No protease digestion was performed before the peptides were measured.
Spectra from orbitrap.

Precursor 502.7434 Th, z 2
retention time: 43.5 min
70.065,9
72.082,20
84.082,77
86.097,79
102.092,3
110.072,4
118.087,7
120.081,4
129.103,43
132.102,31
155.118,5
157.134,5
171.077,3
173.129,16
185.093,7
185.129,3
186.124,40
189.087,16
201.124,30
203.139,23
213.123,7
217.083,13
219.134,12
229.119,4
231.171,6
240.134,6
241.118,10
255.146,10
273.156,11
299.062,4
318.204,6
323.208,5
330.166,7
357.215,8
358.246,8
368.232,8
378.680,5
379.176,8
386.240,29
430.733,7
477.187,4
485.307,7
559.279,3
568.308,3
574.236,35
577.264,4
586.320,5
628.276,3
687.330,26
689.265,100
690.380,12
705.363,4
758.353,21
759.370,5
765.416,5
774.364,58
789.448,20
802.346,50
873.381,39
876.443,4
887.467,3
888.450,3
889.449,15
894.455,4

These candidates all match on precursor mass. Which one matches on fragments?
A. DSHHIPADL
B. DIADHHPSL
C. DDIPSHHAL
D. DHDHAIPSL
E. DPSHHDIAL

E
How many b and y ions match? 6 for A, 5 for B, 5 for C, 4 for D and 9 for E.

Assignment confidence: confident, 99%
Peak labels: 132.102 is y(1) | 203.139 is y(2) | 568.308 is y(5) | 705.363 is y(6) | 889.449 is y(8) | 574.236 is b(5) | 689.265 is b(6) | 802.346 is b(7) | 873.381 is b(8) | 185.129 is y(2)-H2O | 185.093 is a(2) | 477.187 is internal-SHHD | 70.065 is imm(P) | 86.097 is imm(L/I) | 110.072 is imm(H)